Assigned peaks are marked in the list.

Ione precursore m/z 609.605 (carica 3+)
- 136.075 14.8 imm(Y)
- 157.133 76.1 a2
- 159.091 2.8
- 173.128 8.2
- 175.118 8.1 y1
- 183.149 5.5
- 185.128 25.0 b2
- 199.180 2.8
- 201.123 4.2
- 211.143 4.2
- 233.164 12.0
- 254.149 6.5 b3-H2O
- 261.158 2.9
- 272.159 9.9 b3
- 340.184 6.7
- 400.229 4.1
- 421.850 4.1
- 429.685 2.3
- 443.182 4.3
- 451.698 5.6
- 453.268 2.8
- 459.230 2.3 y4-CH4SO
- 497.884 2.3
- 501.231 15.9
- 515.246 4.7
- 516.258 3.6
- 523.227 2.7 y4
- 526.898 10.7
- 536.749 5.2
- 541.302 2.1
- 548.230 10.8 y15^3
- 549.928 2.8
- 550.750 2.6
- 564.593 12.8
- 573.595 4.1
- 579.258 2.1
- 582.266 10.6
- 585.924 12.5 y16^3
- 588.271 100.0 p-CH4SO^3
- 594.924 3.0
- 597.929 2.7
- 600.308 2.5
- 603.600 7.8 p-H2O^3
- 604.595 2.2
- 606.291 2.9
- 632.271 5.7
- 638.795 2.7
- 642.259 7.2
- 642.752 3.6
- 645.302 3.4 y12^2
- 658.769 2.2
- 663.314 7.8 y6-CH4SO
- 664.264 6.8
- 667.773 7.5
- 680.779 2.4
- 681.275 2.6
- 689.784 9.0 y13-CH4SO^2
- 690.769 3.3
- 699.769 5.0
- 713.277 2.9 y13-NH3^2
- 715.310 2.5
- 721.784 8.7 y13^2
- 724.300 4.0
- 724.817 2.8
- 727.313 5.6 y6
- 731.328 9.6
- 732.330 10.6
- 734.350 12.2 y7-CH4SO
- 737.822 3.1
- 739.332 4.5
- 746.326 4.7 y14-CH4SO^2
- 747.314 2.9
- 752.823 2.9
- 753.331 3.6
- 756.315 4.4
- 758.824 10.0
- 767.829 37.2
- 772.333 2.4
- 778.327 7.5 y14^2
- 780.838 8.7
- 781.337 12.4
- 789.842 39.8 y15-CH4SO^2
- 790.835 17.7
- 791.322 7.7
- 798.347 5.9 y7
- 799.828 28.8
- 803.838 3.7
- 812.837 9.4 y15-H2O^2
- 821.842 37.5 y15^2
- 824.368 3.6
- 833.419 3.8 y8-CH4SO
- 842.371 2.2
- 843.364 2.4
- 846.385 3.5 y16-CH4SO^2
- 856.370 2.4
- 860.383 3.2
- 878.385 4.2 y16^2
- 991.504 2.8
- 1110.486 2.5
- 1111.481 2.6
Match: ALSIDAGTYVAGFSNM[Oxidation]R with a calcium ion in place of two protons (+37.947 Da); the site is not settled (confidence 90%)
Neutral mass: 1825.793 Da

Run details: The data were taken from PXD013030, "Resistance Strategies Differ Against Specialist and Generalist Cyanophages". Experimental condition: organism: Synechococcus; treatment: cyanophage infection. Digest: trypsin. Instrument and fragmentation method: Q Exactive, HCD.